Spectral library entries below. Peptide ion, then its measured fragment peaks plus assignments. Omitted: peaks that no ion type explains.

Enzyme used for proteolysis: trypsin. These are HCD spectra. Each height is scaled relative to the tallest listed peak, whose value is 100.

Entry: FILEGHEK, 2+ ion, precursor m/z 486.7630
102.055 : 15 <immonium E>
110.071 : 35 <immonium H>
120.081 : 100 <immonium F>
129.102 : 56 <y1-H2O>
130.087 : 15 <y1-NH3>
147.113 : 33 <y1>
167.093 : 4 <int GH-CO>
195.088 : 6 <int GH>
233.165 : 80 <a2>
261.161 : 20 <b2>
276.156 : 3 <y2>
324.130 : 7 <int EGH>
413.216 : 12 <y3>
437.219 : 5 <int LEGH>
470.236 : 11 <y4>
599.283 : 19 <y5>
694.357 : 7 <y6-H2O>
712.365 : 58 <y6>
ID confidence: confident, 99%

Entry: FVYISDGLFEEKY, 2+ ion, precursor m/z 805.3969
171.112 : 6 <int GL>
183.113 : 7 <int IS-H2O>
201.125 : 5 <int IS>
219.150 : 100 <a2>
247.144 : 69 <b2>
249.160 : 67 <int YI-CO>
261.160 : 9 <int LF>
263.140 : 5 <int VY>
277.120 : 9 <int FE>
277.156 : 12 <int YI>
286.142 : 5 <int DGL>
310.177 : 18 <y2>
406.162 : 9 <int FEE>
410.206 : 27 <b3>
439.224 : 6 <y3>
550.250 : 5 <y4-H2O>
568.266 : 8 <y4>
715.332 : 14 <y5>
885.439 : 15 <y7>
1000.465 : 8 <y8>
1087.496 : 49 <y9>
1183.555 : 5 <y10-NH3>
1200.589 : 21 <y10>
1363.649 : 29 <y11>
ID confidence: confident, 99%

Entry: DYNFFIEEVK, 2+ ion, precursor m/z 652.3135
136.076 : 57 <immonium Y>
147.113 : 25 <y1>
215.139 : 7 <int IE-CO>
233.164 : 16 <int FI-CO>
234.124 : 18 <int NF-CO>
243.136 : 7 <int IE>
246.183 : 12 <y2>
251.103 : 100 <a2>
259.093 : 5 <int EE>
261.160 : 12 <int FI>
262.119 : 7 <int NF>
278.116 : 5 <int YN>
279.097 : 20 <b2>
357.214 : 8 <y3-H2O>
372.179 : 5 <int IEE>
375.224 : 4 <y3>
390.203 : 4 <int FIE>
393.142 : 15 <b3>
409.188 : 8 <int NFF>
486.255 : 6 <y4-H2O>
504.272 : 16 <y4>
519.246 : 5 <int FIEE>
540.214 : 4 <b4>
617.353 : 22 <y5>
687.265 : 9 <b5>
764.420 : 29 <y6>
911.480 : 15 <y7>
1008.504 : 6 <y8-NH3>
1025.527 : 18 <y8>
ID confidence: confident, 99%